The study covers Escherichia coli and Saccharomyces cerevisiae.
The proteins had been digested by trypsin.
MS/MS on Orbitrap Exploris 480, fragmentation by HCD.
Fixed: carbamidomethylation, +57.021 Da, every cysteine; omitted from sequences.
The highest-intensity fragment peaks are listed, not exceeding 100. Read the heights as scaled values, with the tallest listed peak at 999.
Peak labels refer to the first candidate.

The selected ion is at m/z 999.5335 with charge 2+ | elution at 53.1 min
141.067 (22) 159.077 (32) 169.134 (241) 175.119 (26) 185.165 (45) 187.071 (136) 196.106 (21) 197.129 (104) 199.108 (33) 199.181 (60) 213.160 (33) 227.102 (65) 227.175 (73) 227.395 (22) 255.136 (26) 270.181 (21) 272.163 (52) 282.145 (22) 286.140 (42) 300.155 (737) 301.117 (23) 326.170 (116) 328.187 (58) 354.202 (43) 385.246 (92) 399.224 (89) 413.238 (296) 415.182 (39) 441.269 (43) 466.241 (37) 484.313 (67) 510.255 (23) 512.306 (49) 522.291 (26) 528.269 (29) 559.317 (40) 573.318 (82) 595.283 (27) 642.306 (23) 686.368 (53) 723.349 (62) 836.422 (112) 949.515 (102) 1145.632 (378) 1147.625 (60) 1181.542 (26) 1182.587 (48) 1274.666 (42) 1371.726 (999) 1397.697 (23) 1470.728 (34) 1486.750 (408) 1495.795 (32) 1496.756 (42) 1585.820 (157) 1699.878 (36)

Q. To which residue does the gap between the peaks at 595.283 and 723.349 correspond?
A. A gap of 128.066 fits glutamine (Q), residue mass 128.059.

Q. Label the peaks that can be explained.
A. 175.119 = y1 +R; 466.241 = y3 +YQ; 595.283 = y4 +E; 723.349 = y5 +Q; 836.422 = y6 +L; 949.515 = y7 +L; 1145.632 = y9 +PV; 573.318 = y9++; 1274.666 = y10 +E; 1371.726 = y11 +P; 686.368 = y11++; 1486.750 = y12 +D; 1585.820 = y13 +V; 187.071 = b2 +GE; 300.155 = b3 +L; 413.238 = b4 +L; 512.306 = b5 +V; 282.145 = b3-H2O; 159.077 = a2; 272.163 = a3; 385.246 = a4; 484.313 = a5; 169.134 = internal PV-CO; 185.165 = internal LV-CO; 197.129 = internal PV; 199.108 = internal PE-CO; 199.181 = internal LL-CO; 213.160 = internal LV; 227.102 = internal PE; 227.175 = internal LL; 326.170 = internal EPV; 328.187 = internal LVD; 441.269 = internal LLVD

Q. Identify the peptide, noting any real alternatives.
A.
* GELLVDPEPVLLQEYQR 99%

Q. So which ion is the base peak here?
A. Ion y11 is the peak at m/z 1371.726: the last 11 residues (PEPVLLQEYQR), charge 1+.

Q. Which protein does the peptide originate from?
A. Phosphoenolpyruvate-dependent phosphotransferase system (ptsP, P37177, Escherichia coli), residues 391 to 407.